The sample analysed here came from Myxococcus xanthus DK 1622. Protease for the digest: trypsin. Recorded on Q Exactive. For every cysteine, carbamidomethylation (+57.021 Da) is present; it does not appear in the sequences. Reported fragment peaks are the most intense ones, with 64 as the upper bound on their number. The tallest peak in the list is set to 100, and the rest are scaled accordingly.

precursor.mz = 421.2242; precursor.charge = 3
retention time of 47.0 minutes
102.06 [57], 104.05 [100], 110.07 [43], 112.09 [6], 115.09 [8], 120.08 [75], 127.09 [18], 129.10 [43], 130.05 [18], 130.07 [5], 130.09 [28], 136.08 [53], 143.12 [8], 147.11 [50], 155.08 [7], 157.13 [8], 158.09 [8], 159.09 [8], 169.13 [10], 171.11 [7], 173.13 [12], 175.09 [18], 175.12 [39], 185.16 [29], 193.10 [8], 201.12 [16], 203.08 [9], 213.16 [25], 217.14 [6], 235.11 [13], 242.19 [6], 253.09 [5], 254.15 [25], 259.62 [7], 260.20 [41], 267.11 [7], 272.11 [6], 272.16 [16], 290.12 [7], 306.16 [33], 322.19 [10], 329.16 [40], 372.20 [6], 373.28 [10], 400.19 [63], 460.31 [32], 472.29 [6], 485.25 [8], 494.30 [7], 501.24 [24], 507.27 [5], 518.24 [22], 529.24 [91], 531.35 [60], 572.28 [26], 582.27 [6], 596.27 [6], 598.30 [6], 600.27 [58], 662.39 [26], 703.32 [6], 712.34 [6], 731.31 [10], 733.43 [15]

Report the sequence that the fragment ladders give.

Precursor: m/z 421.2242; charge: 3+; neutral mass: 1260.651 Da.

y series from the C-terminal end, starting value H2O + H+ (19.018):
y1 147.11: +128.09 = K
y2 260.20: +113.09 = L/I
y3 373.28: +113.08 = L/I
y4 460.31: +87.03 = S
y5 531.35: +71.04 = A
y6 662.39: +131.04 = M
y7 733.43: +71.04 = A
Last y -> MH+ (whole peptide): 528.23 = unidentified residues

b series | from N-terminus | start H+ (1.007):
b? 329.16: +328.15 = unidentified residues
b? 400.19: +71.03 = A
b? 529.24: +129.05 = E
b? 600.27: +71.03 = A
b? 731.31: +131.04 = M

Partial sequence: <gap 328.15>AEAMASLLK. L = Leu or Ile.

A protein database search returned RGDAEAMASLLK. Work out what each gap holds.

The gap of 328.15 is RGD, calculated 328.150.
Total: 1260.650 Da calculated, 1260.651 Da from the precursor.

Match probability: 0.99
Ions assigned: 102.06 = imm. E | 104.05 = imm. M | 112.09 = imm. R-NH3 | 129.10 = y1-H2O+ | 130.09 = y1-NH3+ | 147.11 = y1+ | 173.13 = int(SL-CO) | 175.09 = int(AM-CO) | 201.12 = int(SL) | 203.08 = int(AM) | 242.19 = y2-H2O+ | 254.15 = int(ASL-H2O) | 260.20 = y2+ | 272.11 = int(MAS-H2O) | 272.16 = int(ASL) | 290.12 = int(MAS) | 329.16 = b3+ | 372.20 = a4+ | 373.28 = y3+ | 400.19 = b4+ | 460.31 = y4+ | 501.24 = a5+ | 529.24 = b5+ | 531.35 = y5+ | 572.28 = a6+ | 582.27 = b6-H2O+ | 600.27 = b6+ | 662.39 = y6+ | 703.32 = a7+ | 731.31 = b7+ | 733.43 = y7+